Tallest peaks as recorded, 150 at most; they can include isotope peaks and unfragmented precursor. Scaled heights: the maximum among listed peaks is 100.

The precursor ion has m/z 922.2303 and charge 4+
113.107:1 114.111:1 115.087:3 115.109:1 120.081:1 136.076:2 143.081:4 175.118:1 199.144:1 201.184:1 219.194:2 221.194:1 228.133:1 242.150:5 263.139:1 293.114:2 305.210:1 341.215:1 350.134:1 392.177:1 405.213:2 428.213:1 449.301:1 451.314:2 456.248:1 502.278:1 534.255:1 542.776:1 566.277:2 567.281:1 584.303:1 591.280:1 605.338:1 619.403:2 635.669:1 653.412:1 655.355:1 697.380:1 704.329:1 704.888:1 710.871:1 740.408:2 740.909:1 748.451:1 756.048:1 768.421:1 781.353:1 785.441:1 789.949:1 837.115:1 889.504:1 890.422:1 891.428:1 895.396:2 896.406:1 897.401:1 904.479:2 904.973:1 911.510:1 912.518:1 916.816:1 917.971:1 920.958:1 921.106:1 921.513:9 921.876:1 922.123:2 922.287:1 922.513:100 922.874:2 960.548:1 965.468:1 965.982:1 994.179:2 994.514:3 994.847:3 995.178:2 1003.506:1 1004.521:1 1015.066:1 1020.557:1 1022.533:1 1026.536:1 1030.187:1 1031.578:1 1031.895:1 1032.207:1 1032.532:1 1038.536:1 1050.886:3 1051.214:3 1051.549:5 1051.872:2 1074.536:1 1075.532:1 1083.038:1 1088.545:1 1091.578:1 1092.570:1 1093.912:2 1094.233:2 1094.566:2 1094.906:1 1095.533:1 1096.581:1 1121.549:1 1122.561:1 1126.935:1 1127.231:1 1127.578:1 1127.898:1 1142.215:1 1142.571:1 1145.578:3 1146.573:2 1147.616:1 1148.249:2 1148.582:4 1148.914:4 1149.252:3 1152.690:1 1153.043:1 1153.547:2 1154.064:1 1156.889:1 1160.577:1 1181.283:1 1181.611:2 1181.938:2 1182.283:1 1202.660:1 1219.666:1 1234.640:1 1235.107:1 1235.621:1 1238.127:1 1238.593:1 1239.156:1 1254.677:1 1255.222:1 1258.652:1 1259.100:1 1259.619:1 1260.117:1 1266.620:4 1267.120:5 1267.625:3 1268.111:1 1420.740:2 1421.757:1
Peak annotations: 451.314 y1; 889.504 y4; 960.548 y5; 1031.578 y6; 1420.740 y9; 710.871 y9++; 1038.536 b7; 655.355 b10++; 704.888 b11++; 740.408 b12++; 789.949 b13++; 904.479 b15++; 1026.536 b17++; 1091.578 b8-H2O; 1238.127 b21-NH3++; 917.971 precursor-NH3++++; 136.076 imm Y; 305.210 tag ion; 113.107 reporter ion; 114.111 reporter ion; 115.109 reporter ion; 740.909 b12++ isotope; 904.973 b15++ isotope
Leading candidate: (itraq8)-AALEHPDATVVAVNDPFLTPEYAAYQFK(itraq8) (0.90)
Formula: C157[13C]14H257N39[15N]2O49 | Mass error: -10.0 ppm | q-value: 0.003 | Measured neutral mass: 3684.892 Da | Residues the ladder does not order: A1-D7, A8-V10, N14-D15, P16-F17, L18-T19, P20-Y22, Y25-F27

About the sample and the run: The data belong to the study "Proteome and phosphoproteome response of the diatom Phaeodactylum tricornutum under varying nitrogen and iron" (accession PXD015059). The sample is from Phaeodactylum tricornutum. Sample details: material: cells. Digested with trypsin. The data come from LTQ Orbitrap Velos.